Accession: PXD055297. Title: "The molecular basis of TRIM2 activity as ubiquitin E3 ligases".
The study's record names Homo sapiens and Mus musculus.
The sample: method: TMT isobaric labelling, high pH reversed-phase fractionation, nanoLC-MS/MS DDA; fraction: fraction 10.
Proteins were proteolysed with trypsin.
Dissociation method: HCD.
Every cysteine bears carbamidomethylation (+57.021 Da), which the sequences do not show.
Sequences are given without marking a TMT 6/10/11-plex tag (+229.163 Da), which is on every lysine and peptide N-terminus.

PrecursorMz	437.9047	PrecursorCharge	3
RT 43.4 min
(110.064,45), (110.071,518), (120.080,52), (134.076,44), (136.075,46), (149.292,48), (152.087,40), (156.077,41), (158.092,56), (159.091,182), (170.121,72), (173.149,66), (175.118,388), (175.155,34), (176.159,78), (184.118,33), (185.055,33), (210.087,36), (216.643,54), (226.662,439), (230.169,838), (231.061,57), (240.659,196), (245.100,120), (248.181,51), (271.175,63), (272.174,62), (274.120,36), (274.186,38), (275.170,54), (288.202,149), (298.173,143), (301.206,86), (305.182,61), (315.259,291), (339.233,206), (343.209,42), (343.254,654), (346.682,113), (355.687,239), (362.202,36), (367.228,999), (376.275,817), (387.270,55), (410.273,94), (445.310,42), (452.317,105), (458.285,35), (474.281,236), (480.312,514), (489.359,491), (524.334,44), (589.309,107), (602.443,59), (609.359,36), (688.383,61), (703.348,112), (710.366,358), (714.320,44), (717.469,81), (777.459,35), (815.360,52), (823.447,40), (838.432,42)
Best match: LHENDWIR
ID confidence: 0.99
Could also be: none in contention
Monoisotopic mass: 1310.6934 Da
Error: -0.9 ppm
Explained intensity: 45%
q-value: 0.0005
From protein: Proto-oncogene tyrosine-protein kinase receptor Ret (Ret, P35546)
Taxon: Mus musculus
Precursor neutral mass: 1310.692 Da
Residues whose order the peaks leave open: none
Labelled peaks: y1 (175.12) | y2 (288.20) | y3 (474.28) | y4 (589.31) | y5 (703.35) | b1 (343.25) | b2 (480.31) | b2^2+ (240.66) | b3 (609.36) | b3^2+ (305.18) | b4^2+ (362.20) | b5 (838.43) | y1-17 (158.09) | y2-17 (271.18) | y6-17 (815.36) | a1 (315.26) | a2 (452.32) | imm(H) (110.07) | imm(W) (159.09) | tag ion (230.17)